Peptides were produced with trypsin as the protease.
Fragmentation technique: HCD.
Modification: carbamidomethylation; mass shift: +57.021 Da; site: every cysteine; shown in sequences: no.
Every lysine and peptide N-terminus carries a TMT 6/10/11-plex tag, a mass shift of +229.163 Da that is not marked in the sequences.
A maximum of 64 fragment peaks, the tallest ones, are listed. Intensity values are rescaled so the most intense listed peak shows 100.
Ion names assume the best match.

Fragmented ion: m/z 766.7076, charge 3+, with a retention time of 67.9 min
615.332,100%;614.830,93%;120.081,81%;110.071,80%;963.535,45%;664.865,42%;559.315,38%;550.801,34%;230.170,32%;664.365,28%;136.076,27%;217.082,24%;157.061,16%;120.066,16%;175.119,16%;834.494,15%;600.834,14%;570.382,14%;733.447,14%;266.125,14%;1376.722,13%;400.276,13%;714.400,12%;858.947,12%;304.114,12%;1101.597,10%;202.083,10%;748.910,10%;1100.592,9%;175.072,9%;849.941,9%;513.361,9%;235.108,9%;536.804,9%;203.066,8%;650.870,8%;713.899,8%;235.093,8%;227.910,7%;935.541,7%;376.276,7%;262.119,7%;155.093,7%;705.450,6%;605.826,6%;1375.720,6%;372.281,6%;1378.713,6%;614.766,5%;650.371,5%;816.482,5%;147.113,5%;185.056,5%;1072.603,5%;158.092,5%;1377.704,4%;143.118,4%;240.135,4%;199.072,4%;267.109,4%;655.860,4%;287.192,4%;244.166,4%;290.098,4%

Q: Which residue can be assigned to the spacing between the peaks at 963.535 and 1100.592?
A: The residue matching the gap of 137.057 is histidine (H), residue mass 137.059.

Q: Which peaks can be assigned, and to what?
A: 110.07: immonium H, 120.07: y1+, 120.08: immonium F, 136.08: immonium Y, 157.06: int. SS-H2O, 175.07: int. SS, 185.06: int. SD-H2O, 202.08: int. NS, 203.07: int. SD, 217.08: y2-H2O+, 230.17: cleaved tag, 235.09: y2+, 262.12: int. FN, 266.13: int. HQ, 267.11: int. EH, 287.19: b1+, 290.10: int. SSD, 304.11: y3-H2O+, 372.28: a2+, 400.28: b2+, 513.36: b3+, 550.80: b8++, 570.38: b4+, 605.83: b9-H2O++, 614.83: b9++, 615.33: b9++ M+1, 664.37: b10++, 664.87: b10++ M+1, 705.45: a5+, 713.90: b11++, 714.40: b11++ M+1, 733.45: b5+, 816.48: b6-H2O+, 834.49: b6+, 935.54: a7+, 963.54: b7+, 1072.60: a8+, 1100.59: b8+, 1101.60: b8+ M+1

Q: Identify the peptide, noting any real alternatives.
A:
1. GILGYTEHQVVSSDFNSDT (0.99)

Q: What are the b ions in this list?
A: b1, b2, b3, b4, b5, b6, b7, b8, b9, b10 and b11.

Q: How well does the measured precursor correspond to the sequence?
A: Using the theoretical m/z of 766.7078, one obtains an error of -0.2 ppm.

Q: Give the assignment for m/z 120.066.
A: The peak at m/z 120.066 comes from y1+, that is, the last residue (T), charge 1+.

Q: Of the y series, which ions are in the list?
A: y1 and y2.